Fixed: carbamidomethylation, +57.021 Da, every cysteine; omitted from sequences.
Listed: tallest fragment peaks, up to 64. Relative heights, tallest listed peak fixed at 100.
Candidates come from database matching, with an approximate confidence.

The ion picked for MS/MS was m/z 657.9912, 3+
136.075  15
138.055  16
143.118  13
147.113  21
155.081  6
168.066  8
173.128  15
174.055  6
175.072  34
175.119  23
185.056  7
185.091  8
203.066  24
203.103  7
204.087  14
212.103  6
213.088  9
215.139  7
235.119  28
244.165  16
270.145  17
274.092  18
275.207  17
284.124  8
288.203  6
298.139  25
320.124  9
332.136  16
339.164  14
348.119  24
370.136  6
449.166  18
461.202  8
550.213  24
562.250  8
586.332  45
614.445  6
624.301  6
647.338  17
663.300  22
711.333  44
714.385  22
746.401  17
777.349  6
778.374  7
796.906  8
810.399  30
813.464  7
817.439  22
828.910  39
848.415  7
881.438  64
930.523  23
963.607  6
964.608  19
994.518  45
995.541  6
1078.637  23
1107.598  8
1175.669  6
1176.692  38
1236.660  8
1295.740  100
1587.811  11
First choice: DSITTW[+31.9898]EILAVSM[+15.9949]SDKK
Confidence: 85%
Not ruled out: none close
Modifications: dioxidation on W6 and oxidation on M13; Theoretical neutral mass: 1970.9507 Da; Precursor error: +0.6 ppm; Explained intensity: 44%; Bond coverage: 10 of 16; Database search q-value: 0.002; Protein match: Complement C3 (C3, P01024); Species: Homo sapiens; Neutral mass: 1970.952 Da; Residues whose order the peaks leave open: D1-S2, T4-E7, M13-D15
Assigned peaks:
136.075  15 (?)
138.055  16 (?)
143.118  13 (?)
147.113  21 (y1)
155.081  6 (?)
168.066  8 (?)
173.128  15 (?)
174.055  6 (?)
175.072  34 (a2)
175.119  23 (?)
185.056  7 (b2-H2O)
185.091  8 (?)
203.066  24 (b2)
203.103  7 (?)
204.087  14 (?)
212.103  6 (?)
213.088  9 (?)
215.139  7 (?)
235.119  28 (?)
244.165  16 (?)
270.145  17 (?)
274.092  18 (?)
275.207  17 (y2)
284.124  8 (?)
288.203  6 (?)
298.139  25 (b3-H2O)
320.124  9 (?)
332.136  16 (?)
339.164  14 (?)
348.119  24 (?)
370.136  6 (?)
449.166  18 (internal-TW[+31.9898]E)
461.202  8 (internal-W[+31.9898]EI)
550.213  24 (internal-TTW[+31.9898]E)
562.250  8 (internal-TW[+31.9898]EI)
586.332  45 (?)
614.445  6 (?)
624.301  6 (y5)
647.338  17 (y6-CH4SO)
663.300  22 (?)
711.333  44 (y6)
714.385  22 (?)
746.401  17 (y7-CH4SO)
777.349  6 (?)
778.374  7 (?)
796.906  8 (y14-CH4SO²⁺)
810.399  30 (y7)
813.464  7 (?)
817.439  22 (y8-CH4SO)
828.910  39 (y14²⁺)
848.415  7 (?)
881.438  64 (y8)
930.523  23 (y9-CH4SO)
963.607  6 (?)
964.608  19 (?)
994.518  45 (y9)
995.541  6 (?)
1078.637  23 (?)
1107.598  8 (y10)
1175.669  6 (?)
1176.692  38 (?)
1236.660  8 (?)
1295.740  100 (?)
1587.811  11 (?)

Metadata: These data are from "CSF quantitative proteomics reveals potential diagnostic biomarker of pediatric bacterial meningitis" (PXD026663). Sampled organism(s): Homo sapiens. Cleaved with trypsin. These spectra were measured on Q Exactive. Where isotope peaks gave a fragment's charge, it was converted to its singly charged m/z.